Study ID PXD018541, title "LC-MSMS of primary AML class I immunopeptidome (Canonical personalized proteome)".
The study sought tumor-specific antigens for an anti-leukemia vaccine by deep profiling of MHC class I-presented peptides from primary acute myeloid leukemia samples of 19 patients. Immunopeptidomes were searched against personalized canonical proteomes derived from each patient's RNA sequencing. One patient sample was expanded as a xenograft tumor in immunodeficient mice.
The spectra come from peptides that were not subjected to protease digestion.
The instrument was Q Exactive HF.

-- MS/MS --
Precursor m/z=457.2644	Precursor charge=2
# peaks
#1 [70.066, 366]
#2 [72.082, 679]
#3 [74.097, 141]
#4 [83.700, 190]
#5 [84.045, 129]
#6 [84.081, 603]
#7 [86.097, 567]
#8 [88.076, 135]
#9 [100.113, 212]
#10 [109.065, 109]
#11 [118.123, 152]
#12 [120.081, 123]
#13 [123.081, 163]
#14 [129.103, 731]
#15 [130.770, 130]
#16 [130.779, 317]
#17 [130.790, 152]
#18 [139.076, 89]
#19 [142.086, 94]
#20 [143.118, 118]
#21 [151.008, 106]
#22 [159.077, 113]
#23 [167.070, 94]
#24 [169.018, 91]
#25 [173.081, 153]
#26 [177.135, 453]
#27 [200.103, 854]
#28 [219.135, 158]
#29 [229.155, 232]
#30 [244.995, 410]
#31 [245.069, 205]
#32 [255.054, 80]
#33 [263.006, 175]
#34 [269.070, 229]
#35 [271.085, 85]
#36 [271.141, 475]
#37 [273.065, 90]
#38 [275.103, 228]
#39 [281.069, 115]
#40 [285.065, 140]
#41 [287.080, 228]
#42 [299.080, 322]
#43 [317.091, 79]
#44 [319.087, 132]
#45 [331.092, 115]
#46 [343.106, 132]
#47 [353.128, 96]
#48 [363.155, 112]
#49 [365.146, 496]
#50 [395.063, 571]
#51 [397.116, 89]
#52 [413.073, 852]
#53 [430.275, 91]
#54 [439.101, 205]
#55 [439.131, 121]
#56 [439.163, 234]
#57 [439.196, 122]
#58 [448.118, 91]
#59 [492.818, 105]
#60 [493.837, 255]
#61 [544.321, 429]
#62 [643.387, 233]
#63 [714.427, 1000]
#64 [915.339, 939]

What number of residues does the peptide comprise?
9 residues.

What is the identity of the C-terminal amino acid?
Leucine or isoleucine, i.e. L/I.

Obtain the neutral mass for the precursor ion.
From (m/z − 1.00728) × 2 we get 912.514 Da.

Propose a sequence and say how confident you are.
AQAVNARAL - very strong

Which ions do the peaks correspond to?
72.08 imm. V; 84.05 imm. Q-NH3; 86.10 imm. L/I; 200.10 b2+; 271.14 b3+; 430.28 y4+; 544.32 y5+; 643.39 y6+; 714.43 y7+

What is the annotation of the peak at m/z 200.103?
At m/z 200.103: b2+, corresponding to the first 2 residues (AQ), charge 1+.

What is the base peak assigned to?
Identity of m/z 714.427: y7+ - the last 7 residues (AVNARAL), charge 1+.

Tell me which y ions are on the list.
y4, y5, y6 and y7.